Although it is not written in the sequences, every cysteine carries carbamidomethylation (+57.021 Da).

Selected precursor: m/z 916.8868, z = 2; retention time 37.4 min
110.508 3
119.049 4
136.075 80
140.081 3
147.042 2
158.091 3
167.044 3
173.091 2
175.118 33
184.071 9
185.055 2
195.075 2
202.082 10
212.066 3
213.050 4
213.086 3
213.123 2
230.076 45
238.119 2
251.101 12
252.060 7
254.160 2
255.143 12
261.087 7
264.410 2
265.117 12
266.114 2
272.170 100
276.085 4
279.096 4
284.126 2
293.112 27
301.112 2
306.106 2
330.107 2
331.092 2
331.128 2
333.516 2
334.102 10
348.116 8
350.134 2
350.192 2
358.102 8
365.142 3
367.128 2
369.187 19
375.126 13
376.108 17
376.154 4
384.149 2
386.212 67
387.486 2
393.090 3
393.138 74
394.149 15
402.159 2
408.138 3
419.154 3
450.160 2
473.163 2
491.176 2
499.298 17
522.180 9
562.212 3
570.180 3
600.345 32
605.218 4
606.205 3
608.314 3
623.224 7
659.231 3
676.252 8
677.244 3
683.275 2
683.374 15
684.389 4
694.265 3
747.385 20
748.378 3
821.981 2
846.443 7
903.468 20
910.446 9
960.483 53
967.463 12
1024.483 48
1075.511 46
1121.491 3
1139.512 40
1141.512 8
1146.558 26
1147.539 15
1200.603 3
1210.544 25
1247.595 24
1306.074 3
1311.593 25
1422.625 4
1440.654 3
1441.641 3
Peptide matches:
* NDYETADGGYM[Oxidation]TLNPR - near certain
Formula: C76H113N21O30S; Mass error: -5.0 ppm; Stretches of unproven order: N1-D2
Assignments: 175.12: y1, 272.17: y2, 386.21: y3, 499.30: y4, 600.35: y5, 747.39: y6, 910.45: y7, 967.46: y8, 1024.48: y9, 1139.51: y10, 1210.54: y11, 1311.59: y12, 230.08: b2, 393.14: b3, 522.18: b4, 623.22: b5, 694.27: b6, 158.09: y1-NH3, 254.16: y2-H2O, 255.14: y2-NH3, 369.19: y3-NH3, 846.44: y7-CH4SO, 903.47: y8-CH4SO, 960.48: y9-CH4SO, 1075.51: y10-CH4SO, 1121.49: y10-H2O, 1247.60: y12-CH4SO, 1422.63: y13-H2O, 212.07: b2-H2O, 213.05: b2-NH3, 375.13: b3-H2O, 376.11: b3-NH3, 605.22: b5-H2O, 606.21: b5-NH3, 676.25: b6-H2O, 677.24: b6-NH3, 202.08: a2, 365.14: a3, 173.09: internal TA, 251.10: internal DY-CO, 265.12: internal YE-CO, 279.10: internal DY, 293.11: internal YE, 301.11: internal ADGG, 408.14: internal DYE, 136.08: imm(Y)

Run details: The sample analysed here came from Homo sapiens. Note that fragmentation was by HCD.